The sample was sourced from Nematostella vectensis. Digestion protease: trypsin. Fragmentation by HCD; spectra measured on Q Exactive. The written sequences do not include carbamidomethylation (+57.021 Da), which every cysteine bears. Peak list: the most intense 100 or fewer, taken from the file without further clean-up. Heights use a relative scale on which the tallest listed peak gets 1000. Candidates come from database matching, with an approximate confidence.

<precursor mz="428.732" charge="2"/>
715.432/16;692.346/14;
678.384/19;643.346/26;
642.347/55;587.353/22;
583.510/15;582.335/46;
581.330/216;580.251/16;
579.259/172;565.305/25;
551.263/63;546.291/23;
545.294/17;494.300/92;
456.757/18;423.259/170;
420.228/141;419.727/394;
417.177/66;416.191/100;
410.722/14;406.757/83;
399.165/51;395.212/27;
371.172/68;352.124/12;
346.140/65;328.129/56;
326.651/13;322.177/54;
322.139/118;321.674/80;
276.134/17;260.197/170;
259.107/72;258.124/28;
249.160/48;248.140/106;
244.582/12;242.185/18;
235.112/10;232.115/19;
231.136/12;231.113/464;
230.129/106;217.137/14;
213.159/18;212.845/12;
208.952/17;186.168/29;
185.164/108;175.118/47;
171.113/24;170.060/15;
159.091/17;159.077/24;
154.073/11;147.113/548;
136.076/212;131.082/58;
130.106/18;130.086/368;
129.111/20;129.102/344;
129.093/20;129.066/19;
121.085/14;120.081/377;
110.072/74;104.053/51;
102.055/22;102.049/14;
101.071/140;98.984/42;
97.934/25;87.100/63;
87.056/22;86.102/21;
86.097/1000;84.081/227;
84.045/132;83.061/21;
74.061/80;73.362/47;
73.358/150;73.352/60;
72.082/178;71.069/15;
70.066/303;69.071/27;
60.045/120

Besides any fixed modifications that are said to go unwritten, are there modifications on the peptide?
Negative.

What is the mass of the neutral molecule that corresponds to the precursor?
Neutral mass: 855.449 Da; formula: (m/z − 1.00728) × 2.

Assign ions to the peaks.
y1 +K 147.113; y2 +I 260.197; y3 +Y 423.259; y4 +A 494.300; y5 +S 581.330; b2 +QF 276.134; y1-H2O 129.102; y1-NH3 130.086; y2-H2O 242.185; b2-H2O 258.124; b2-NH3 259.107; b3-NH3 346.140; b4-H2O 416.191; b4-NH3 417.177; b5-H2O 579.259; b6-H2O 692.346; a1 101.071; a2 248.140; precursor-H2O++ 419.727; int(SA-CO) 131.082; int(SA) 159.077; int(SAY) 322.139; Imm-S 60.045; Imm-Q-NH3 84.045; Imm-K-NH3 84.081; Imm-L/I 86.097; Imm-F 120.081; Imm-Y 136.076; Imm-L/I isotope 87.100; Imm-F isotope 121.085; y1-H2O isotope 130.106; precursor-H2O++ isotope 420.228; y5 isotope 582.335

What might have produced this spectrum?
QFSAYIK (0.95)

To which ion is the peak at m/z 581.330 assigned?
The peak at m/z 581.330 is the ion y5, which here means the last 5 residues (SAYIK), charge 1+.

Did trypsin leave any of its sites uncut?
None.